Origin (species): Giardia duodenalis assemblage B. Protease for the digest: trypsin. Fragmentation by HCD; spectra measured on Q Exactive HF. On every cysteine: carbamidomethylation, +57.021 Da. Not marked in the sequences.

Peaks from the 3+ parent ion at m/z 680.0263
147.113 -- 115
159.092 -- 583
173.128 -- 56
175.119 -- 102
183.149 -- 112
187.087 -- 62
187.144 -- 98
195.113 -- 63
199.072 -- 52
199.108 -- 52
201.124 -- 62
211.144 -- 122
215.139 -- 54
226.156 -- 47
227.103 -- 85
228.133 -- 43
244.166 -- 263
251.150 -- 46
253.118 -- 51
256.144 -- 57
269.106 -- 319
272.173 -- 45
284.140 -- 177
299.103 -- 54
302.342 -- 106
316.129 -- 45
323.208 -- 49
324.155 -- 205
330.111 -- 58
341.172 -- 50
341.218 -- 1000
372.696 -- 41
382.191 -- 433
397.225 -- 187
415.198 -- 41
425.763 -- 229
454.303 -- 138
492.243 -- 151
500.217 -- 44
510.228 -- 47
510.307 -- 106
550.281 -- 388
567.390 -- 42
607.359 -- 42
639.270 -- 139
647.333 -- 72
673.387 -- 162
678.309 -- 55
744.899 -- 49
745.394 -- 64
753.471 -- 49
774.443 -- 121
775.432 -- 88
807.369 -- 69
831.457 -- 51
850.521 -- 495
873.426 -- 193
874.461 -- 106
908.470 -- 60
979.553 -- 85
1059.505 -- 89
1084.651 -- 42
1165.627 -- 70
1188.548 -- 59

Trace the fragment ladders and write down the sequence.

For precursor m/z 680.0263 and charge 3+: neutral mass 2037.057 Da.

y series, C-terminal end first, starting from the mass of water plus a proton (19.018):
y1 147.113: +128.095 = K
y2 244.166: +97.053 = P
y3 341.218: +97.052 = P
y4 454.303: +113.085 = L/I
y5 567.390: +113.087 = L/I
y6 753.471: +186.081 = W
y7 850.521: +97.050 = P
y8 979.553: +129.032 = E
y9 1165.627: +186.074 = W
Difference between MH+ and the last y ion: 872.44 = a stretch that the mass alone does not identify

Starting from a proton (1.007), the b series reads from the N-terminus:
b2 269.106: +268.099 = a mass that would fit H + M
b3 382.191: +113.085 = L/I
b5 550.281: +168.090 = a mass that would fit A + P
b6 647.333: +97.052 = P
b8 873.426: +226.093 = a mass that would fit E + P
b9 1059.505: +186.079 = W
b10 1188.548: +129.043 = E

The steps fix [268.099]L[168.090]P[226.093]WEPWLLPPK, where a mass stands for residues that they leave open. Mass does not tell L from I, so L stands for either.

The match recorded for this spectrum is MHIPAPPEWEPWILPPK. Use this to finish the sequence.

268.099: MH, 268.099 by calculation
168.090: PA, 168.090 by calculation
226.093: PE, 226.095 by calculation
The whole peptide comes to 2037.055 Da, against 2037.057 measured.

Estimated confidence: 0.99
Annotated peaks:
147.11 y1
159.09 Imm-W
183.15 internal-IP-CO
195.11 internal-PP
199.11 internal-PE-CO
211.14 internal-IP
226.16 y2-H2O
227.10 internal-PE
244.17 y2
251.15 internal-HI
256.14 internal-PW-CO
269.11 b2
284.14 internal-PW
316.13 internal-EW
323.21 y3-H2O
324.16 internal-PPE
341.22 y3
372.70 b7++
382.19 b3
397.23 internal-PWI
425.76 y7++
454.30 y4
492.24 internal-PAPPE
510.31 internal-PWIL
550.28 b5
567.39 y5
607.36 internal-PWILP
647.33 b6
744.90 y12++
745.39 y12++ isotope
753.47 y6
850.52 y7
873.43 b8
979.55 y8
1059.51 b9
1165.63 y9
1188.55 b10